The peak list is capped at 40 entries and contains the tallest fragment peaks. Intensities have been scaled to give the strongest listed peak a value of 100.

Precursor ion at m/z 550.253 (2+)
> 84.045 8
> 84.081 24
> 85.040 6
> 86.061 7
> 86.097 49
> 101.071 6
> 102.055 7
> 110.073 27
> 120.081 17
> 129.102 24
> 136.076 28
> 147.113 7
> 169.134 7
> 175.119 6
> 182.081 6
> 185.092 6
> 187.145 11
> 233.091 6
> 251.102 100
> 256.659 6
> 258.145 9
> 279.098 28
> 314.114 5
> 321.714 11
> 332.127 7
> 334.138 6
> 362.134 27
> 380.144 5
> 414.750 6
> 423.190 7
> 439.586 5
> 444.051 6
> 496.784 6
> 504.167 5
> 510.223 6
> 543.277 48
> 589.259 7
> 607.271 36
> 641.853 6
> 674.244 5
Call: DYTIPSM[+15.9949]EK
Probability: 99%
Modifications: oxidation on M7; Formula: C47H74N10O18S; Monoisotopic mass: 1098.4903 Da; Bonds covered: 6 of 8; Protein: Deoxyuridine 5'-triphosphate nucleotidohydrolase (Dut, P70583); Residues: 96-104; Measured neutral mass: 1098.491 Da; Order not shown by the fragments: D1-Y2, M7-E8
Annotation:
84.05 → immonium E-18
84.08 → immonium K-17
86.10 → immonium L/I
102.06 → immonium E
129.10 → y1-18
136.08 → immonium Y
147.11 → y1
185.09 → int. PS
251.10 → a2
258.15 → y2-18
279.10 → b2
314.11 → int. PSM[+15.9949]-18
332.13 → int. PSM[+15.9949]
362.13 → b3-18
380.14 → b3
423.19 → y3
510.22 → y4
543.28 → y5-64
589.26 → y5-18
607.27 → y5

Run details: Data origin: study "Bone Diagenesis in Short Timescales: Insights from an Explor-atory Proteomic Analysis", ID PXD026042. Sample organism: Rattus rattus. The peptides result from digestion with trypsin. Instrument for these spectra: Q Exactive HF.